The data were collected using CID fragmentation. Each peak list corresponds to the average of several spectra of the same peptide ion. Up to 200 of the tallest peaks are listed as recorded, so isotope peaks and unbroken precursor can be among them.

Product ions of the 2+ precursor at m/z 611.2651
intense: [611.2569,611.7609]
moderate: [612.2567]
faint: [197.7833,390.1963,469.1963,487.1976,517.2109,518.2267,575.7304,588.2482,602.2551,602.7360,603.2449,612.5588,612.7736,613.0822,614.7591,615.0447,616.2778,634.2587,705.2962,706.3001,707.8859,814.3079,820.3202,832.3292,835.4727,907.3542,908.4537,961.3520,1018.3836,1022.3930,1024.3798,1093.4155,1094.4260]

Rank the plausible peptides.
KADSDAEDEGGK, probability 99%

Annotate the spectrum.
* 390.1963 = y(4)
* 634.2587 = y(6)
* 705.2962 = y(7)
* 820.3202 = y(8)
* 907.3542 = y(9)
* 1022.3930 = y(10)
* 1093.4155 = y(11)
* 517.2109 = b(5)
* 588.2482 = b(6)
* 832.3292 = b(8)
* 961.3520 = b(9)
* 1018.3836 = b(10)
* 487.1976 = y(5)-H2O
* 814.3079 = b(8)-H2O
* 602.2551 = precursor-H2O²⁺
* 602.7360 = precursor-NH3²⁺
* 611.2569 = precursor²⁺
* 603.2449 = precursor-NH3²⁺ iso1
* 611.7609 = precursor²⁺ iso1
* 612.2567 = precursor²⁺ iso2
* 706.3001 = y(7) iso1
* 1094.4260 = y(11) iso1

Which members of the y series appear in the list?
y4, y6, y7, y8, y9, y10 and y11.

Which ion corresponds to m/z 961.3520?
The ion b(9) accounts for m/z 961.3520: the first 9 residues (KADSDAEDE), charge 1+.

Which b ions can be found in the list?
b5, b6, b8, b9 and b10.